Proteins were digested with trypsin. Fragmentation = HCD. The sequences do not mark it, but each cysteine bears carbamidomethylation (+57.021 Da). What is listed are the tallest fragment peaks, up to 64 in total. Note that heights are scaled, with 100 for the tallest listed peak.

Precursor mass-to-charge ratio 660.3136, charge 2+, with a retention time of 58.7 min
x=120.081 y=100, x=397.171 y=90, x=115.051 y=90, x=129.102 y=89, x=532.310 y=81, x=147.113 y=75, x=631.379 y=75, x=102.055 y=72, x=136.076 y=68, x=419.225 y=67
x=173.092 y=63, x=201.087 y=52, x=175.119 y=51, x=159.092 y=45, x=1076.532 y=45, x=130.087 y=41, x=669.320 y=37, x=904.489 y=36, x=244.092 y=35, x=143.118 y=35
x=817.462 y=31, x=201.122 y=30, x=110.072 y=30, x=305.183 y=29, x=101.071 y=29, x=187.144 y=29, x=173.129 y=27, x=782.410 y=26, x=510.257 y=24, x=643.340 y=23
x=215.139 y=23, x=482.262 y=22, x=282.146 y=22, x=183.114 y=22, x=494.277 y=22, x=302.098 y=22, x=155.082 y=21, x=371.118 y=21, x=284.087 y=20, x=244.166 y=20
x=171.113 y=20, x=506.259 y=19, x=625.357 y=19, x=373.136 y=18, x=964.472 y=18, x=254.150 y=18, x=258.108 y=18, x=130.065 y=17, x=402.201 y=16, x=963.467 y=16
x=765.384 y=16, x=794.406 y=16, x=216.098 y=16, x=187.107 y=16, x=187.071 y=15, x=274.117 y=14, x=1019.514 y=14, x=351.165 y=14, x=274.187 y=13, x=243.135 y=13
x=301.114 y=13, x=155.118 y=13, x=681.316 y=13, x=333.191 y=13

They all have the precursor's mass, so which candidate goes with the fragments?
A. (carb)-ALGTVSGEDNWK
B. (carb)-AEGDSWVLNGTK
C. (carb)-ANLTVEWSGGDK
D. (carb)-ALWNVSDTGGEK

Best fit: B
Ion types: b and y; matched: 3 for A, 13 for B, 2 for C and 2 for D.

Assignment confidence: near certain, 99%
Fragment ions:
mz,ion
102.055,imm(E)
115.051,b1
129.102,y1-H2O
130.087,y1-NH3
147.113,y1
159.092,imm(W)
216.098,a2
244.092,b2
284.087,internal-EGD-H2O
301.114,b3
302.098,internal-EGD
305.183,y3
402.201,y4-NH3
419.225,y4
510.257,y9++
532.310,y5
631.379,y6
817.462,y7
904.489,y8
1019.514,y9
1076.532,y10